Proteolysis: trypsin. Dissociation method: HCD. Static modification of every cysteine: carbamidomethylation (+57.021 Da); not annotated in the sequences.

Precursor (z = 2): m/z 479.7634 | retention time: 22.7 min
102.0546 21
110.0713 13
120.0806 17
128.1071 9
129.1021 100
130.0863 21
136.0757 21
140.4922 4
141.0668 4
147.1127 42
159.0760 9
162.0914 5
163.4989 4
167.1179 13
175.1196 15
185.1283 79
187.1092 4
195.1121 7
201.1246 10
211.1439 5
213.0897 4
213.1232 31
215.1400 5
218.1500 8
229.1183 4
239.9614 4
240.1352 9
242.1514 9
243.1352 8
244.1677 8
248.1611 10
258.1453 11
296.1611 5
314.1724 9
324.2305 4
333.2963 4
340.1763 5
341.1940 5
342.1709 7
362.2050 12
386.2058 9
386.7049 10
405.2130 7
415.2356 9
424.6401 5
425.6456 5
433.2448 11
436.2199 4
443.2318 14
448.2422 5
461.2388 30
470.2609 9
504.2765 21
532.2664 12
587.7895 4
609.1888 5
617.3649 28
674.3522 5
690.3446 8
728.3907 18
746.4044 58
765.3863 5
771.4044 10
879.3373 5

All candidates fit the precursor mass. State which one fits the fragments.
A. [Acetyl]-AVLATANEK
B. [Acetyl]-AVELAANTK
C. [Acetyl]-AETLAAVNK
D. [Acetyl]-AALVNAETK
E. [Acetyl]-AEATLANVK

B, which is [Acetyl]-AVELAANTK. b and y ions matched: 4 for A, 9 for B, 1 for C, 3 for D and 1 for E.

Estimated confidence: 0.99
Fragment matches:
147.1127	y1
248.1611	y2
362.2050	y3
433.2448	y4
504.2765	y5
617.3649	y6
746.4044	y7
213.1232	b2
342.1709	b3
129.1021	y1-H2O
130.0863	y1-NH3
415.2356	y4-H2O
728.3907	y7-H2O
195.1121	b2-H2O
185.1283	a2
314.1724	a3
201.1246	internal VE-CO
215.1400	internal EL-CO
229.1183	internal VE
243.1352	internal EL
102.0546	immonium E